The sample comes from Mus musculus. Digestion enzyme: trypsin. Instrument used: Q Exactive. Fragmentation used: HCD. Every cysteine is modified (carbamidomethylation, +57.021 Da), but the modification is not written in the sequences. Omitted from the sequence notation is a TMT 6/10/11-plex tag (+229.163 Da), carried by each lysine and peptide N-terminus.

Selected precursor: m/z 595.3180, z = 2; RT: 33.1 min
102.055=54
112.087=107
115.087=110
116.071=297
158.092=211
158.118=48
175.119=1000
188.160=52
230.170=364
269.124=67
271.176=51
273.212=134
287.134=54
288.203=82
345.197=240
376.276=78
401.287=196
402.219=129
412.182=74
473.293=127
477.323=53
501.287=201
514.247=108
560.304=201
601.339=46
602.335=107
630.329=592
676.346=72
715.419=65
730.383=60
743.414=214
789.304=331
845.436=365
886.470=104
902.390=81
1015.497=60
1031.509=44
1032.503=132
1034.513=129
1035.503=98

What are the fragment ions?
{"175.119": "y1 +R", "560.304": "y4 +IE[+14.0157]E", "845.436": "y7 +GVE", "345.197": "b1 +D", "402.219": "b2 +G", "501.287": "b3 +V", "630.329": "b4 +E", "743.414": "b5 +I", "886.470": "b6 +E[+14.0157]", "158.092": "y1-NH3", "287.134": "y2-NH3", "473.293": "a3", "602.335": "a4", "715.419": "a5", "102.055": "immonium E", "112.087": "immonium R-NH3", "230.170": "whole tag"}

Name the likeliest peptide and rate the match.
{"DGVEIE[+14.0157]ER": "probable, 90%"}

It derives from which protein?
Titin (Ttn, A2ASS6), residues 27615 to 27622.

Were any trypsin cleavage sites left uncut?
Zero missed sites.

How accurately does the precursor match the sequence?
Calc. m/z 595.3167, error +2.1 ppm.